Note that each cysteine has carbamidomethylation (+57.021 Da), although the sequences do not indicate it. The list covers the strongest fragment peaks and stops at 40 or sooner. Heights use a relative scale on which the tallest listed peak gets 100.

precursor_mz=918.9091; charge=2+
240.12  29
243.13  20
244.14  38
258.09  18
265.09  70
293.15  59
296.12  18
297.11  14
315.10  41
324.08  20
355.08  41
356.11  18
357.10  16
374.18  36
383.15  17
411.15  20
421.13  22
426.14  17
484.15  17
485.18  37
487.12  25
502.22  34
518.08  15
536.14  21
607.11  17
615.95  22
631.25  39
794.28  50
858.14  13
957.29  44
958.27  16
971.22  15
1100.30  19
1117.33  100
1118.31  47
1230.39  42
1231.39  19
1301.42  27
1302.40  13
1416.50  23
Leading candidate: YEQDAICYYEQNIK (99%)
Formula: C81H117N19O28S | Theoretical neutral mass: 1835.8036 Da | Intensity explained: 69% | Bonds covered: 10 of 13 | Observed mass: 1835.804 Da
Fragment matches:
240.12  29 = none
243.13  20 = y2-NH3
244.14  38 = none
258.09  18 = none
265.09  70 = a2
293.15  59 = b2
296.12  18 = none
297.11  14 = none
315.10  41 = none
324.08  20 = none
355.08  41 = none
356.11  18 = none
357.10  16 = none
374.18  36 = y3
383.15  17 = none
411.15  20 = none
421.13  22 = b3
426.14  17 = none
484.15  17 = y4-H2O
485.18  37 = y4-NH3
487.12  25 = none
502.22  34 = y4
518.08  15 = b4-H2O
536.14  21 = b4
607.11  17 = b5
615.95  22 = y9^2
631.25  39 = y5
794.28  50 = y6
858.14  13 = none
957.29  44 = y7
958.27  16 = y7 M+1
971.22  15 = none
1100.30  19 = y8-NH3
1117.33  100 = y8
1118.31  47 = y8 M+1
1230.39  42 = y9
1231.39  19 = y9 M+1
1301.42  27 = y10
1302.40  13 = y10 M+1
1416.50  23 = y11

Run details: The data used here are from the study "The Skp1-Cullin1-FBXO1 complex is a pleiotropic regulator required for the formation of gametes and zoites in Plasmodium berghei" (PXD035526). Organism(s): Plasmodium berghei anka. Sample details: strain: ANKA; extract: anti-HA co-immunoprecipitation. Fragment tolerance: 0.5 m/z.